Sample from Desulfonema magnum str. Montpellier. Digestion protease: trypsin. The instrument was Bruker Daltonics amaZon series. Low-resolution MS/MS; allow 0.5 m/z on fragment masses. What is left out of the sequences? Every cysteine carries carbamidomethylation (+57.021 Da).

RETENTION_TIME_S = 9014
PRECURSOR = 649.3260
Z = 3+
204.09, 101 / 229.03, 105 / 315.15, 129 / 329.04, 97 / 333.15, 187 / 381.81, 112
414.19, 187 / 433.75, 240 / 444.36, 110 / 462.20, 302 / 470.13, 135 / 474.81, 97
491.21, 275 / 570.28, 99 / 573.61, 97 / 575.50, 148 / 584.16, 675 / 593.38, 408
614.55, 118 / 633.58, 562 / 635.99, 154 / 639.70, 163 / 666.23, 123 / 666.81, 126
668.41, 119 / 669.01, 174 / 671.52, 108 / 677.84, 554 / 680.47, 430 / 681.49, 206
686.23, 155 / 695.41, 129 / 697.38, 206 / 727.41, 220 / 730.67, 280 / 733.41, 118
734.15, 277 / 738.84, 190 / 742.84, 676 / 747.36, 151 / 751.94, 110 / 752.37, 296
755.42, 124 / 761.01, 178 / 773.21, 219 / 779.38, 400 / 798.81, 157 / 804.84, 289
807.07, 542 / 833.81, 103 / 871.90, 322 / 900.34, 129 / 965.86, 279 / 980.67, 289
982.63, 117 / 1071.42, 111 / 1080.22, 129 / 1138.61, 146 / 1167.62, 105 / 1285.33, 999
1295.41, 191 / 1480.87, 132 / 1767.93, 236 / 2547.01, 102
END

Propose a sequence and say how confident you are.
KVIEPIWDWWMEEGK [0.99]

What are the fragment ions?
204.09,y2
315.15,y3-H2O
333.15,y3
433.75,b7^2
462.20,y4
491.21,b8^2
575.50,b9-H2O^2
584.16,b9^2
593.38,y5
633.58,y9^2
668.41,b10-H2O^2
677.84,b10^2
680.47,b6
681.49,b6 isotope
734.15,b11-H2O^2
738.84,y11^2
742.84,b11^2
779.38,y6
807.07,b12^2
871.90,b13^2
900.34,b14^2 or y14-H2O^2
1167.62,b9

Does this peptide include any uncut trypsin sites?
n = 1; after K1.